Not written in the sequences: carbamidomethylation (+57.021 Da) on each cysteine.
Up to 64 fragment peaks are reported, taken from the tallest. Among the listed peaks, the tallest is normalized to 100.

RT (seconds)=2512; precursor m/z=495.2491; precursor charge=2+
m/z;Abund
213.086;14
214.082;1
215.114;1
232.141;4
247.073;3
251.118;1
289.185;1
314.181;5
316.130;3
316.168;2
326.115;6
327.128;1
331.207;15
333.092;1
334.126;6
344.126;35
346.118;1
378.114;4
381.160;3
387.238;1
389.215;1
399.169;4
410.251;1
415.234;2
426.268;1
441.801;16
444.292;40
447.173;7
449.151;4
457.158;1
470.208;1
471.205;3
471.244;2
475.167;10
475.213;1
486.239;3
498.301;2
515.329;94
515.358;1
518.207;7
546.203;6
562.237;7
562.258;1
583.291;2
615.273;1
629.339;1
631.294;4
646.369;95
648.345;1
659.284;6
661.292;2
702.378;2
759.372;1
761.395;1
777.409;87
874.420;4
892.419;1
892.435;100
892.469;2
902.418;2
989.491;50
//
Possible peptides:
* PDMMALVGR - 0.99
Monoisotopic mass: 988.4834 Da
Error: +0.2 ppm
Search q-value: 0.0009
From protein: Large ribosomal subunit protein uL1 (rplA, B8H0P3)
Protein's organism: Caulobacter vibrioides
Precursor neutral mass: 988.484 Da
Specificity: one end was not made by the enzyme
Stretches of unproven order: G8-R9
Peak assignments:
213.086 b2
215.114 y2-17
232.141 y2
247.073 int(DM)
314.181 y3-17
316.130 a3
316.168 int(MAL)
326.115 b3-18
331.207 y3
334.126 int(MMA)
344.126 b3
378.114 int(DMM)
415.234 int(MALV)
444.292 y4
447.173 a4
449.151 int(DMMA)
457.158 b4-18
475.167 b4
486.239 precursor-18^2
498.301 y5-17
515.329 y5
518.207 a5
546.203 b5
629.339 y6-17
631.294 a6
646.369 y6
659.284 b6
777.409 y7
874.420 y8-18
892.435 y8
989.491 precursor

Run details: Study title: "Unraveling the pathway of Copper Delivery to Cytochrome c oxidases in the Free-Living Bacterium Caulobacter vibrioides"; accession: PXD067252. The sample was taken from Caulobacter vibrioides NA1000. Sample details: strain: NA1000; material: whole cells. Protease for the digest: trypsin. Source instrument: timsTOF Pro.